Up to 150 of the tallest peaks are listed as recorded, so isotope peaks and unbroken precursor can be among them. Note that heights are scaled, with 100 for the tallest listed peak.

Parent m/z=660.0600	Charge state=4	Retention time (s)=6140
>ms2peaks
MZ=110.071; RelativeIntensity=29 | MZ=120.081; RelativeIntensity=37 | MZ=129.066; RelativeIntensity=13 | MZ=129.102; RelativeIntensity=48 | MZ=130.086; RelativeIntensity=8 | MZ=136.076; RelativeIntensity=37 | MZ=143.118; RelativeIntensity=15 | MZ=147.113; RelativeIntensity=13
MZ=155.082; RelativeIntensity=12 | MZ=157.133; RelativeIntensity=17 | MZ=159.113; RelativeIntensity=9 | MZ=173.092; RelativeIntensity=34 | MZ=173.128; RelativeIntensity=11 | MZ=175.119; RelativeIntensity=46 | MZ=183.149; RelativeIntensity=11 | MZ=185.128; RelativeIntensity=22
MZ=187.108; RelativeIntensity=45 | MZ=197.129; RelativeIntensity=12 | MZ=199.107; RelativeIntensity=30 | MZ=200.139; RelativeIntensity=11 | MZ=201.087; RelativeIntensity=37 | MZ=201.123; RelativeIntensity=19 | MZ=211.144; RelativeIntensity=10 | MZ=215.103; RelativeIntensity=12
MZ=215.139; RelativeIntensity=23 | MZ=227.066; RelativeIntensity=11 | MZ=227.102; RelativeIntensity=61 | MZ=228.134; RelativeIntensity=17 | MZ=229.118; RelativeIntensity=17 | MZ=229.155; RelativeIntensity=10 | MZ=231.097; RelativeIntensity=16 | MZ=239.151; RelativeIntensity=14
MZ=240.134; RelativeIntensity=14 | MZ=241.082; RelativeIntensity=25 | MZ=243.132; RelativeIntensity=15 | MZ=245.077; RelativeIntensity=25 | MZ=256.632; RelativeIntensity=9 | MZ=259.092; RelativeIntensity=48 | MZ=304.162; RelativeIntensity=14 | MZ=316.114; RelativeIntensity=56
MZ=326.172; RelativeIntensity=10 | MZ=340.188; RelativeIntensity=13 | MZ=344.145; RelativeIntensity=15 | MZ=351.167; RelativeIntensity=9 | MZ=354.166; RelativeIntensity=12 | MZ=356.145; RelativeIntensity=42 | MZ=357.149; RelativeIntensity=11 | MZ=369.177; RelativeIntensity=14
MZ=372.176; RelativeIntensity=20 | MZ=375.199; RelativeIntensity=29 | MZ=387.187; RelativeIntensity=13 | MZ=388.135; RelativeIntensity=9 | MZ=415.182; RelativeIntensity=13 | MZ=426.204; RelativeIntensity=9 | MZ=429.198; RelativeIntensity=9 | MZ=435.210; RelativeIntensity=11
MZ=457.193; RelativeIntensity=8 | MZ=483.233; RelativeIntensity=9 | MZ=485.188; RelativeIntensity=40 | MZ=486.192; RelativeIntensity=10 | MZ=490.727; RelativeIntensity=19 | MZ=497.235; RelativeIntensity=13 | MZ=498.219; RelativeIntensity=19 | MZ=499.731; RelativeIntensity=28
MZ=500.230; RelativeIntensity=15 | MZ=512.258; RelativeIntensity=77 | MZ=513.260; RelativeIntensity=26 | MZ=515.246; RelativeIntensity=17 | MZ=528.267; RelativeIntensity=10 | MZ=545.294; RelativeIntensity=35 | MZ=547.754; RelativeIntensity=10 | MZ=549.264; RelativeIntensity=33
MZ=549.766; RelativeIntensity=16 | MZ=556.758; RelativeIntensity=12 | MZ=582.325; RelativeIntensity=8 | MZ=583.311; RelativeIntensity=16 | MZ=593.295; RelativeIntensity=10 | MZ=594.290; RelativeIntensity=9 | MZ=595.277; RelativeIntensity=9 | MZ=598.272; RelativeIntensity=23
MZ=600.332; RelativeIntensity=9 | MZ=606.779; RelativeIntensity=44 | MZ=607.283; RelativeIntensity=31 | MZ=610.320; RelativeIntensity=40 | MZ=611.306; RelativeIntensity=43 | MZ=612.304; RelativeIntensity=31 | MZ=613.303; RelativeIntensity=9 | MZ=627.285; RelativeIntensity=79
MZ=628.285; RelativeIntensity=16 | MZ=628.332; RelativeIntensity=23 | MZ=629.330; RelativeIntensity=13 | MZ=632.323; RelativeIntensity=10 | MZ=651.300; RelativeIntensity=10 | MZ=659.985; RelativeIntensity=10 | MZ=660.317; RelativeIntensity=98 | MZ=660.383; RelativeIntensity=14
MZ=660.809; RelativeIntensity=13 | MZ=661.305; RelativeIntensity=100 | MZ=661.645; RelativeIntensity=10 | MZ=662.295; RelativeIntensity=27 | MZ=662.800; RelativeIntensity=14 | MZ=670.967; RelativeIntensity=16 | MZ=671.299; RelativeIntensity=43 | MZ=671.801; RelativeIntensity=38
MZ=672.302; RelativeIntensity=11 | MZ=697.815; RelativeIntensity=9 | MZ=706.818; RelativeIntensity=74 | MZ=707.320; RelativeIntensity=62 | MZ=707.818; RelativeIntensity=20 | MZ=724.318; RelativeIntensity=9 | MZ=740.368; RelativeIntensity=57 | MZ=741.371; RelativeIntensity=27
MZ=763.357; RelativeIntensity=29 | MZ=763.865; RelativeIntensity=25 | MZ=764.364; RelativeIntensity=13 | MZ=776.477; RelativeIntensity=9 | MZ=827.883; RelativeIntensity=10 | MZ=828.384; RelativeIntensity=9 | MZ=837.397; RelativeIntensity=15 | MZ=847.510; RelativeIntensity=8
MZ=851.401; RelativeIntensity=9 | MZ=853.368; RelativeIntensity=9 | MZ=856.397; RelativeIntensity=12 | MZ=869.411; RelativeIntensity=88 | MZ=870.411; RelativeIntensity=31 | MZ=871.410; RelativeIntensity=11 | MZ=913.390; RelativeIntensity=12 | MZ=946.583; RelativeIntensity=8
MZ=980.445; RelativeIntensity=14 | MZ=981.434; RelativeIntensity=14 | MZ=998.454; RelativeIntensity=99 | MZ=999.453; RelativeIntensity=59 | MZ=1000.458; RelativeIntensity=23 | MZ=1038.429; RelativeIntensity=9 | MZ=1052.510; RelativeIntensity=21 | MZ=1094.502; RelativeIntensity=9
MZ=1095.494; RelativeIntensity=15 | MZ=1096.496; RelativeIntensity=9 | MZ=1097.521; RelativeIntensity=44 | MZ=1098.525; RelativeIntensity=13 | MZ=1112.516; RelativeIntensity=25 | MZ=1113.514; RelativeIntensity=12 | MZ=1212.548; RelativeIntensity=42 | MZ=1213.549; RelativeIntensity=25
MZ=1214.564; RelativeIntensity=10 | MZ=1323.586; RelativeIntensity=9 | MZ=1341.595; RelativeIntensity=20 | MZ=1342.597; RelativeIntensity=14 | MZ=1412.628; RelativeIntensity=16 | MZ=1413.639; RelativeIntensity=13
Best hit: QKEEIPEEELAEDVEEIDHAER
Confidence: very strong
PTMs: none
Formula: C110H173N29O46
Theoretical neutral mass: 2636.2089 Da
Neutral mass: 2636.211 Da
Marked peaks:
998.45: y8
869.41: y7
627.29: y5
512.26: y4
706.82: y12^2
707.32: y12^2 13C
227.10: internal PE
999.45: y8 13C
740.37: y6
316.11: internal AED
259.09: internal EE
175.12: y1
187.11: internal DV-CO
1097.52: y9
606.78: y10^2
671.30: y11^2
611.31: b5-NH3
1212.55: y10
356.15: internal PEE
610.32: b5-H2O
485.19: internal PEEE
671.80: y11^2 13C
201.09: internal AE
120.08: b2-H2O^2
173.09: internal AE-CO
549.26: y9^2
612.30: b5-NH3 13C
607.28: y10^2 13C
870.41: y7 13C
199.11: internal PE-CO
110.07: Imm-H
763.36: y13^2
375.20: y3
499.73: y8^2
741.37: y6 13C
662.30: y11-H2O^2
513.26: y4 13C
1213.55: y10 13C
1112.52: b9
763.87: y13^2 13C
245.08: internal ED
241.08: internal EE-H2O
215.14: internal EI-CO
598.27: internal PEEEL
628.33: b5
1000.46: y8 13C2
185.13: internal LA
707.82: y12^2 13C2
372.18: internal EEI
1341.60: y11
498.22: b4-NH3
490.73: y8-H2O^2
201.12: internal VE-CO
515.25: b4
229.12: internal VE
157.13: internal LA-CO
628.29: y5 13C
231.10: internal EE-CO
549.77: y9^2 13C
1412.63: y12
344.15: internal EDV
243.13: internal EI
1095.49: b9-NH3
500.23: y8^2 13C
837.40: b7-NH3
662.80: y11-H2O^2 13C
240.13: b2-NH3
1342.60: y11 13C
304.16: y2
981.43: y8-NH3
980.45: y8-H2O
369.18: b3-NH3
239.15: b2-H2O
387.19: internal KEE
1413.64: y12 13C
497.24: b4-H2O
629.33: b5 13C
340.19: internal EIP
415.18: internal AEDV
1098.53: y9 13C
764.36: y13^2 13C2
354.17: internal EEI-H2O
215.10: internal DV
556.76: b9^2
1113.51: b9 13C
357.15: internal PEE 13C
227.07: internal ED-H2O
672.30: y11^2 13C2
871.41: y7 13C2
183.15: internal IP-CO
435.21: y7^2
211.14: internal IP
547.75: b9-H2O^2
486.19: internal PEEE 13C
827.88: y14^2
613.30: b5-NH3 13C2
1096.50: b9-NH3 13C
483.23: b8-H2O^2
426.20: y7-H2O^2
600.33: a5
256.63: y4^2
429.20: internal LAED
388.14: internal EEE
1094.50: b9-H2O
1323.59: y11-H2O
828.38: y14^2 13C
851.40: y7-H2O
595.28: y15^3
697.82: y12-H2O^2

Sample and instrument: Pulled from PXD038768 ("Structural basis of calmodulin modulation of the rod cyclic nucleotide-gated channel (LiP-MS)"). Species: Bos taurus. Limited proteolysis coupled to mass spectrometry (LiP-MS) was used to map structural changes in the rod cyclic nucleotide-gated channel when it binds calmodulin, directly in native bovine rod outer segment membranes. Membrane suspensions were incubated with increasing amounts of calmodulin (0-3 ug) and briefly digested with proteinase K (LiP), or mock-treated with water as trypsin-only controls, in quadruplicates. The peptides come from proteins digested with trypsin. Tandem mass spectra were obtained on Orbitrap Exploris 480 by means of HCD fragmentation.